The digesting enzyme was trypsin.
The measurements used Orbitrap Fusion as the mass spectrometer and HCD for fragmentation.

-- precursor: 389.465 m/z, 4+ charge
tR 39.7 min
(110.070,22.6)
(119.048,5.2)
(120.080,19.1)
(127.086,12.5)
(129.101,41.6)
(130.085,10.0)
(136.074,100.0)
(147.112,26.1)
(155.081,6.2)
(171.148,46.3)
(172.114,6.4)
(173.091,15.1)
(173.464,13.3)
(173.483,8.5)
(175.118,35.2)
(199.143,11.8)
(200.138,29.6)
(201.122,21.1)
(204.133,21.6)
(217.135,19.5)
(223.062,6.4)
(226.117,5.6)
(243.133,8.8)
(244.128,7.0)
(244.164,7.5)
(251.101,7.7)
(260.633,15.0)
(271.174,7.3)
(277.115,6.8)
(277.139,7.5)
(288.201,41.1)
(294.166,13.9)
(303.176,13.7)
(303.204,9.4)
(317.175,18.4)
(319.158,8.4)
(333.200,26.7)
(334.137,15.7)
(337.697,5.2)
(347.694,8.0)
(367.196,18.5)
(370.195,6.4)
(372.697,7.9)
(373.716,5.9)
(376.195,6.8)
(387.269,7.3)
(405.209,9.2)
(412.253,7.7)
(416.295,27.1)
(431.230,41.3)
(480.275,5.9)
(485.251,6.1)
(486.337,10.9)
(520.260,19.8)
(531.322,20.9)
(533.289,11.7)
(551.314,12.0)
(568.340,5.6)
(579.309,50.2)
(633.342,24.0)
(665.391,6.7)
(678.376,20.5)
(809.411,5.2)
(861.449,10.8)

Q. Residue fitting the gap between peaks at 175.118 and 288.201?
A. Here the gap is 113.083, a match for leucine or isoleucine (L/I) with its residue mass of 113.084.

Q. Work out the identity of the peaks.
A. 175.12 (y1+), 288.20 (y2+), 416.30 (y3+), 531.32 (y4+), 347.69 (y5++), 809.41 (y6+), 405.21 (y6++), 294.17 (b2+), 520.26 (b4+), 260.63 (b4++), 633.34 (b5+), 317.18 (b5++), 373.72 (b6++), 861.45 (b7+), 431.23 (b7++), 271.17 (y2-NH3+), 200.14 (y3-NH3++), 277.14 (b2-NH3+), 243.13 (EL internal), 244.13 (DK internal), 110.07 (imm H), 136.07 (imm Y)

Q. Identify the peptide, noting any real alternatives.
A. HRPELIDYDKLR
Estimated confidence: 99%
Another precursor seems to contribute: NLALYGK/2 at m/z 389.73, with 147.11 (y1+), 204.13 (y2+), 367.20 (y3+), 412.25 (b4+), 480.28 (y4+), 551.31 (y5+)